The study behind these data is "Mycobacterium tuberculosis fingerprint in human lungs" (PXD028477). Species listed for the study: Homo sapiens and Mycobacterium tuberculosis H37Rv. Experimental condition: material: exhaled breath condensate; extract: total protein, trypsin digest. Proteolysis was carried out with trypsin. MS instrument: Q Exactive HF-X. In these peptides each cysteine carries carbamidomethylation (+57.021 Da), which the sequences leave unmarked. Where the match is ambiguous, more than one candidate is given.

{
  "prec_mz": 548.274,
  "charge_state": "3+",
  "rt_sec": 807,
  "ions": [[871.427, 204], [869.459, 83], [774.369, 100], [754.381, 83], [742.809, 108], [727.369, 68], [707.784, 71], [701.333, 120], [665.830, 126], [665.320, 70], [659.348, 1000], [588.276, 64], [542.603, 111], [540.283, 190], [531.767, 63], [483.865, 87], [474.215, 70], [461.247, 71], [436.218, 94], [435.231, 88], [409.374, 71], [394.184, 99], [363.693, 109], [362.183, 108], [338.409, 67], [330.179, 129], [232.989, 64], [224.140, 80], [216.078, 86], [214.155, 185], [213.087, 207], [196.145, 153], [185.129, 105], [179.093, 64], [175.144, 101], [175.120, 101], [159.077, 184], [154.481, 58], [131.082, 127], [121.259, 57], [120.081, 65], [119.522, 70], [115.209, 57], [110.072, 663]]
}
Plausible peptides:
#1 QIHAGQHPDPTTNAR: 90%
Mods: none; Theoretical neutral mass: 1641.7972 Da; Explained intensity: 60%; Bond coverage: 6 of 14; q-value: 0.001; Neutral mass: 1641.800 Da; Order not fixed by the main ion series: Q1-I2, H3-H7, P10-T11, T12-A14
Peak identities: y1 (175.120) | y4 (461.247) | y6 (659.348) | y6++ (330.179) | y7 (774.369) | y8 (871.427) | y8++ (436.218) | y13++ (701.333) | b8++ (435.231) | y11-H2O++ (588.276) | b2-H2O (224.140) | b3-NH3 (362.183) | b7-H2O (754.381) | a2 (214.155) | precursor-NH3+++ (542.603) | PD internal (213.087) | HAGQ internal (394.184) | imm(H) (110.072)